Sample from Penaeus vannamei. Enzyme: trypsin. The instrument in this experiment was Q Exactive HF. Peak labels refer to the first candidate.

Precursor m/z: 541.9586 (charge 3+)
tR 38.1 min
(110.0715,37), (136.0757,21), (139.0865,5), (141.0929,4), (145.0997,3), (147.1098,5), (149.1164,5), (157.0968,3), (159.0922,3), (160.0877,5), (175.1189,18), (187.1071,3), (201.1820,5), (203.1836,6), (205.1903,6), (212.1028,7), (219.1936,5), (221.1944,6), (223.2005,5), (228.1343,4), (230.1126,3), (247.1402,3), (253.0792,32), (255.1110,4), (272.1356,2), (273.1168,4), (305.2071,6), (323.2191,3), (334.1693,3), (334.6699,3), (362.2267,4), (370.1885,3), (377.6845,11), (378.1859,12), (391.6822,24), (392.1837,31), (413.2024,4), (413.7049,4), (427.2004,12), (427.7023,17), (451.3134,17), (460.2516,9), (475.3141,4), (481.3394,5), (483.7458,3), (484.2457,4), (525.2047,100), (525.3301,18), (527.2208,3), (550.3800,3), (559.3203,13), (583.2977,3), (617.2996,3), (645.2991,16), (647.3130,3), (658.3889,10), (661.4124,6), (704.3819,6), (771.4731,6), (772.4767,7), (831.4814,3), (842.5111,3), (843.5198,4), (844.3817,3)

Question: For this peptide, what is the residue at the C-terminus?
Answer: R, that is, arginine.

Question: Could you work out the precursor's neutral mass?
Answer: 1622.854 Da, found by subtracting 1.00728 from the m/z and multiplying the difference by 3.

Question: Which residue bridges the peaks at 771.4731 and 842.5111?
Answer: Measured gap 71.0380 versus residue mass 71.0371: a match to alanine (A).

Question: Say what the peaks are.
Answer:
m/z 110.0715: imm. H
m/z 175.1189: y1
m/z 255.1110: b2-NH3
m/z 272.1356: b2
m/z 273.1168: y2-NH3
m/z 391.6822: b6++
m/z 427.2004: b7++
m/z 460.2516: y4
m/z 483.7458: b8++
m/z 559.3203: y5
m/z 645.2991: b5
m/z 658.3889: y6
m/z 771.4731: y7
m/z 842.5111: y8

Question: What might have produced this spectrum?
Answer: DRPFEHALVVGIDR
Conf.: 99%

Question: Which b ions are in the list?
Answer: b2, b5, b6, b7 and b8.

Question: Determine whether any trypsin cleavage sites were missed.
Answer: Missed sites: 0.

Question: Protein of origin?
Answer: Large ribosomal subunit protein eL27 (C7M84_024997, A0A423TZJ9), residues 35 to 48.